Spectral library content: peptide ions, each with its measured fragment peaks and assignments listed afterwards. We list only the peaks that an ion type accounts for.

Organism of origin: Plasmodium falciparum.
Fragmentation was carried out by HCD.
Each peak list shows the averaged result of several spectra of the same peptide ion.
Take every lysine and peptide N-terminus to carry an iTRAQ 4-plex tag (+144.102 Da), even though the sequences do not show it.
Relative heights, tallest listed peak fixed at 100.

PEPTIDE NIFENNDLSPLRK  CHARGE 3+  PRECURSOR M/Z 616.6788
• {145.107, 54} "tag ion"
• {259.153, 82} "b_1+"
• {291.215, 95} "y_1+"
• {329.230, 28} "y_4++"
• {372.237, 48} "b_2+"
• {429.288, 100} "y_6++"
• {519.304, 31} "b_3+"
• {640.427, 34} "y_4-NH3+"
• {648.350, 23} "b_4+"
• {657.453, 45} "y_4+"
• {738.901, 29} "y_11++"
• {739.401, 38} "y_11++ 13C"
• {744.485, 40} "y_5+"
• {857.567, 33} "y_6+"
Probability: 0.99

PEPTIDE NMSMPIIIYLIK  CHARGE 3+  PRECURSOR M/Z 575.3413
• {136.076, 54} "Y immonium"
• {145.109, 10} "tag ion"
• {249.161, 24} "IY-CO internal"
• {259.154, 7} "b_1+"
• {277.156, 18} "IY internal"
• {291.216, 100} "y_1+"
• {390.195, 7} "b_2+"
• {390.240, 7} "IIY internal"
• {404.301, 98} "y_2+"
• {459.217, 15} "b_3-H2O+"
• {477.227, 24} "b_3+"
• {517.385, 51} "y_3+"
• {580.274, 11} "a_4+"
• {590.258, 38} "b_4-H2O+"
• {608.268, 89} "b_4+"
• {680.450, 54} "y_4+"
• {705.321, 12} "b_5+"
• {790.410, 9} "a_6+"
• {793.534, 19} "y_5+"
• {818.406, 75} "b_6+"
• {931.490, 31} "b_7+"
• {1044.573, 6} "b_8+"
Probability: 0.99